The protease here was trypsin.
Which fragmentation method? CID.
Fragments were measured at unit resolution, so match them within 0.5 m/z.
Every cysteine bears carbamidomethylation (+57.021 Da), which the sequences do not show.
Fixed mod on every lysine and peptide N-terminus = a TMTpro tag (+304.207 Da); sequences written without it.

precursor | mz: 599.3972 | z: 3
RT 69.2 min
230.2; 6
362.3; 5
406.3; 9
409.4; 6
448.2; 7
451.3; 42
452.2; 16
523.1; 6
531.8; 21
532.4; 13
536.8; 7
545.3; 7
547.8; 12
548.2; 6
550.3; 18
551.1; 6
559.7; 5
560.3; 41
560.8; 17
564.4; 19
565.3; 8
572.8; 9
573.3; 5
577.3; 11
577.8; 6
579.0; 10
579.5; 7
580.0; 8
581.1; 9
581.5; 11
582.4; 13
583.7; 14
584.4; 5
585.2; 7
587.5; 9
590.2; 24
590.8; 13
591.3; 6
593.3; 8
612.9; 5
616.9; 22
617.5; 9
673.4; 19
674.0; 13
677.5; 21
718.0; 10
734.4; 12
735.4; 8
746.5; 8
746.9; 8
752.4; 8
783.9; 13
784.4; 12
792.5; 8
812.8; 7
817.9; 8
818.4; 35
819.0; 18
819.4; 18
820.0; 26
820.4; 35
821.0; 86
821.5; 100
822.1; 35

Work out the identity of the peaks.
y1+ +K 451.3; y2+ +I 564.4; y3+ +L 677.5; y4+ +D 792.5; y5++ +K 612.9; y7++ +PI 718.0; b1+ +G 362.3; b5++ 560.3; b6++ +L 616.9; b7++ +I 673.4; y1+ M+1 452.2; y2+ M+1 565.3

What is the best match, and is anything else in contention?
{"GPIKDLIK": "99%"}

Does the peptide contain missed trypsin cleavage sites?
1, after K4.

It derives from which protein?
Mitochondrial nucleoid-associated protein 1 (MTNAP1, Q9BSJ5), residues 57 to 64.

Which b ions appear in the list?
b1, b5, b6 and b7.

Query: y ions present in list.
y1, y2, y3, y4, y5 and y7.